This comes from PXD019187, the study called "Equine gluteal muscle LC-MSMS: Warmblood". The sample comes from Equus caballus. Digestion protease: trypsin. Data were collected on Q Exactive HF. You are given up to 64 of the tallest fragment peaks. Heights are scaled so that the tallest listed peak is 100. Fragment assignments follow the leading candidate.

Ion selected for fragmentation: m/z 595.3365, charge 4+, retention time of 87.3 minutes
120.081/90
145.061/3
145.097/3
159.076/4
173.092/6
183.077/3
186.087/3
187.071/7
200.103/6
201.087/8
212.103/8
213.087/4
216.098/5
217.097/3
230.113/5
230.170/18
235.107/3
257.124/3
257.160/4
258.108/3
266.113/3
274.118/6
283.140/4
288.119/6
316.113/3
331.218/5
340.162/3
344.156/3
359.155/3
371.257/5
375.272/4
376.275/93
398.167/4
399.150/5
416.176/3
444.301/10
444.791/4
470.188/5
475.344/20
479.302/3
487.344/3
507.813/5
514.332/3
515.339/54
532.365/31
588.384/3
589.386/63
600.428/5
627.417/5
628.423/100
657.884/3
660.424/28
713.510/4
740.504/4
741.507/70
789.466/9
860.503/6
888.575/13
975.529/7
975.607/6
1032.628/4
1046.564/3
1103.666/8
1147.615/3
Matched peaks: 628.42 b4+, 376.28 y1+, 120.08 imm. F, 741.51 b5+, 589.39 y4+, 515.34 b3+, 532.37 y3+, 660.42 y5+, 475.34 y2+, 230.17 cleaved tag, 888.58 b6+, 444.30 b2+, 789.47 y6+, 201.09 internal-AE, 212.10 internal-QT-H2O, 1103.67 b9+, 187.07 internal-AD, 975.53 y8+, 288.12 internal-TAD, 975.61 b7+, 173.09 internal-TA, 860.50 y7+, 200.10 internal-AQ, 331.22 b1+, 600.43 a4+, 216.10 internal-SGA, 230.11 internal-QT, 1032.63 b8+, 159.08 internal-AD-CO, 713.51 a5+, 487.34 a3+, 1046.56 y9+, 217.10 internal-FS-H2O, 145.06 internal-SG, 316.11 internal-DAE, 344.16 internal-SGAQ, 235.11 internal-FS, 257.12 internal-GAQ, 186.09 internal-AGG, 416.18 internal-QTAD, 258.11 internal-ADA, 359.16 internal-TADA, 1147.62 y10+, 183.08 internal-AE-H2O, 145.10 internal-TA-CO
Shortlist:
  (+229.16)-TLALLFSGAQTADAEAGGVK(+229.16) | 99%
Modified residues: a TMT 6/10/11-plex tag on the N-terminus and a TMT 6/10/11-plex tag on K20; Formula: C100[13C]8H178N24[15N]2O33; Calculated monoisotopic mass: 2377.3259 Da; Matched intensity: 91%; Bond coverage: 19 of 19; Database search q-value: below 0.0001; Precursor neutral mass: 2377.317 Da